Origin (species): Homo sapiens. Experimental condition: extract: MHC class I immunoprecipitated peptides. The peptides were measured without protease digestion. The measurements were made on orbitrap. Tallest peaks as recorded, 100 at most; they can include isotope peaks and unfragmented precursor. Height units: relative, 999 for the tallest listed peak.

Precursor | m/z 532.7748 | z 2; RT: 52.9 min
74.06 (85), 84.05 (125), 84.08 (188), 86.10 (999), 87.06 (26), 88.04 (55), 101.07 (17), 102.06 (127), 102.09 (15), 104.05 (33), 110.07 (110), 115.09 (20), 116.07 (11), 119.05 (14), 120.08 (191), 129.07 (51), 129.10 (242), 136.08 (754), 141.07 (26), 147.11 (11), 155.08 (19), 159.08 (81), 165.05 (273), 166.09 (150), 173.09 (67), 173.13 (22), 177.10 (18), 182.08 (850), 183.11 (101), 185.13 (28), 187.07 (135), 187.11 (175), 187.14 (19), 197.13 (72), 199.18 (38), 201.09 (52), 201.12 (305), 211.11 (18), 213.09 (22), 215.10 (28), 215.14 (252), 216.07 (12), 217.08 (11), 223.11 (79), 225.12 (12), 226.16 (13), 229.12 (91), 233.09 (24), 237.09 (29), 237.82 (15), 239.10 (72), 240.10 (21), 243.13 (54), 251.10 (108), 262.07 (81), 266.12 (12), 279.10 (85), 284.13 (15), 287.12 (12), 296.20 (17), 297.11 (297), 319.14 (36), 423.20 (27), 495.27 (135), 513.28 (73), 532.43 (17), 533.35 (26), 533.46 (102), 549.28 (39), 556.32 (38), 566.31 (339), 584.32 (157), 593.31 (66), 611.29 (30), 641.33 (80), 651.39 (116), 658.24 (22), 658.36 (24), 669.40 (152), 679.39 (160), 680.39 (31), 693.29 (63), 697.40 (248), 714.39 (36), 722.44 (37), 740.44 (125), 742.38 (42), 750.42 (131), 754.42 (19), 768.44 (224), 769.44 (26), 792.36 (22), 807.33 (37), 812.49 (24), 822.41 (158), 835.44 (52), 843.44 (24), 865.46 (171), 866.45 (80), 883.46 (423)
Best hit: ELNRAIADY
Match confidence: 99%
Modifications: none
Molecular formula: C46H73N13O16
Monoisotopic mass: 1063.5298 Da
Precursor mass error: +4.9 ppm
Share of listed intensity explained: 62%
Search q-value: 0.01
Protein: Platelet-activating factor acetylhydrolase IB subunit beta (PAFAH1B1, P43034)
Residues: 10-18
Observed mass: 1063.535 Da
Residues the ladder does not order: E1-L2, N3-R4
Annotation: 84.05 = imm E-H2O; 86.10 = imm L/I; 87.06 = imm N; 88.04 = imm D; 102.06 = a1; 136.08 = imm Y; 159.08 = internal AD-CO; 182.08 = y1; 185.13 = internal AI; 187.07 = internal AD; 215.14 = a2; 225.12 = b2-H2O; 243.13 = b2; 279.10 = y2-H2O; 297.11 = y2; 495.27 = b4-H2O; 513.28 = b4; 556.32 = a5; 566.31 = b5-H2O; 584.32 = b5; 669.40 = a6; 679.39 = b6-H2O; 680.39 = b6-H2O 13C; 697.40 = b6; 740.44 = a7; 750.42 = b7-H2O; 768.44 = b7; 769.44 = b7 13C; 822.41 = y7; 865.46 = b8-H2O; 883.46 = b8